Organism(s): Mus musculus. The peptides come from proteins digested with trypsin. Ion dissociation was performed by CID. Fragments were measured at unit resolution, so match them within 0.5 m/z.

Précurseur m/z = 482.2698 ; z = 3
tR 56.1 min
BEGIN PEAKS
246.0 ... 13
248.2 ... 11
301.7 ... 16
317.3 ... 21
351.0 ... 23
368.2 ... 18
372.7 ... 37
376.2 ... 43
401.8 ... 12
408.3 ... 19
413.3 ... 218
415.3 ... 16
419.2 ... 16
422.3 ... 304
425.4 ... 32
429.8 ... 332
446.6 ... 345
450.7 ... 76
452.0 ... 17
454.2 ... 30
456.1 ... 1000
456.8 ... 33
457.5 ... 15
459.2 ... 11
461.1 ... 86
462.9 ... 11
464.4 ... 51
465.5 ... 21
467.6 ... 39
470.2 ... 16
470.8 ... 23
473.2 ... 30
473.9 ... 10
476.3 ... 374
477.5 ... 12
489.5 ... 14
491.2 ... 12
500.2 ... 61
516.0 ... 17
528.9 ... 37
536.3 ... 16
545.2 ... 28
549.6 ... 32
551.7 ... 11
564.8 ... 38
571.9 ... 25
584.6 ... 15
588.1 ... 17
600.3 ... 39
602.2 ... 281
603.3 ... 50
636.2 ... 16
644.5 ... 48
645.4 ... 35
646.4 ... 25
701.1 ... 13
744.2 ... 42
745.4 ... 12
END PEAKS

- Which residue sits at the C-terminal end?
  Arginine (R).

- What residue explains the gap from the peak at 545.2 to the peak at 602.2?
  Observed 57.0, residue mass 57.0, matched to glycine (G).

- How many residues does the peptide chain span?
  Length: 12 residues.

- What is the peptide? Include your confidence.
  [+229.1629]-LEGNTVGVEAAR, high, 99%

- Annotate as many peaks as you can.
  413.3 (b6-18^2+), 422.3 (b6^2+), 476.3 (prec-18^3+), 500.2 (b8^2+), 545.2 (y5), 564.8 (b9^2+), 600.3 (b10^2+), 602.2 (y6), 603.3 (y6 isotope), 744.2 (b5)